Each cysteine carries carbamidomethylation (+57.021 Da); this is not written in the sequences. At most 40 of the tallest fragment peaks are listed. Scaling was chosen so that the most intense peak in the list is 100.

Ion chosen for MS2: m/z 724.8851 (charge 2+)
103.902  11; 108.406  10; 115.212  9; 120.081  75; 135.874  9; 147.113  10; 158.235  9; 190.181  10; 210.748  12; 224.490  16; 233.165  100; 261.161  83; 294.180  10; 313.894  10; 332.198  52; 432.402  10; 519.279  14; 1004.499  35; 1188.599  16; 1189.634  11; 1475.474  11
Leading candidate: IFAIDELQTAAEK (0.90)
Elemental formula: C65H105N15O22
Calculated mass: 1447.7559 Da
Share of listed intensity explained: 74%
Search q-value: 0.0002
Residues whose order the peaks leave open: I1-F2, D5-Q8, T9-E12
Labelled peaks:
- 147.113: y1 +K
- 519.279: y5
- 1004.499: y9
- 1188.599: y11 +AI
- 261.161: b2 +IF
- 332.198: b3 +A
- 233.165: a2
- 120.081: immonium F

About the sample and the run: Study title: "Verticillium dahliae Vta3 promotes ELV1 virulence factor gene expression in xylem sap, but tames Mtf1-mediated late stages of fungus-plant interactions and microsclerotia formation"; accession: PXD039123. The material is from Verticillium dahliae JR2. Recorded for this sample: strain: JR2; material: mycelium; medium: potato dextrose medium; time: 5 days growth; extract: GFP-Trap pull-down eluate. The peptides come from proteins digested with trypsin. Analysis was carried out on Q Exactive HF. Peaks come from MaxQuant's processed lists, in which most multiply charged fragments are given as 1+.